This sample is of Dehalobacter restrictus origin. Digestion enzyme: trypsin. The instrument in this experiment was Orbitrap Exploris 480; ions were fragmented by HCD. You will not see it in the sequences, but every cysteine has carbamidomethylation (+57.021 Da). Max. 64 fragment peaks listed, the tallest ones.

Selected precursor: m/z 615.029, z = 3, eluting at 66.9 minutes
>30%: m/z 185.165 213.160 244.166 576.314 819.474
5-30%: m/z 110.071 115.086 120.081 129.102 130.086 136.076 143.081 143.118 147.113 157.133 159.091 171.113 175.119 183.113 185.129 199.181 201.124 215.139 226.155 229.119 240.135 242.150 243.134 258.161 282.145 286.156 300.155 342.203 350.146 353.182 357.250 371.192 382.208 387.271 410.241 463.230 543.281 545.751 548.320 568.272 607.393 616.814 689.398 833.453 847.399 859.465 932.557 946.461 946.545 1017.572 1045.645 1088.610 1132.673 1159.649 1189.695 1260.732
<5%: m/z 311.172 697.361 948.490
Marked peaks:
147.113,y1 +K
244.166,y2 +P
357.250,y3 +I
607.393,y5 +HL
819.474,y7 +PD
410.241,y7(2+)
932.557,y8 +L
1045.645,y9 +I
1132.673,y10 +S
1189.695,y11 +G
1260.732,y12 +A
213.160,b2 +VI
342.203,b3 +E
129.102,y1-H2O
130.086,y1-NH3
226.155,y2-H2O
185.165,a2
115.086,AA-CO internal
143.081,AA internal
143.118,VA-CO internal
171.113,VA internal
183.113,SI-H2O internal
201.124,SI internal
215.139,IE-CO internal
229.119,EV internal
242.150,VAA internal
243.134,IE internal
282.145,EVA-H2O internal
300.155,EVA internal
350.146,PDH internal
371.192,EVAA internal
463.230,LPDH internal
576.314,PDHLI internal
110.071,Imm-H
Putative IDs: {"VIEVAAAGSILPDHLIPK": "very strong, 99%"}
Mods: none
Formula: C85H143N21O24
Explained intensity: 73%
Source protein: Kynurenine formamidase (GQ588_01830, A0A857DF31)
Organism: Dehalobacter restrictus
Order not shown by the fragments: V1-I2, V4-A6, P12-D13, H14-L15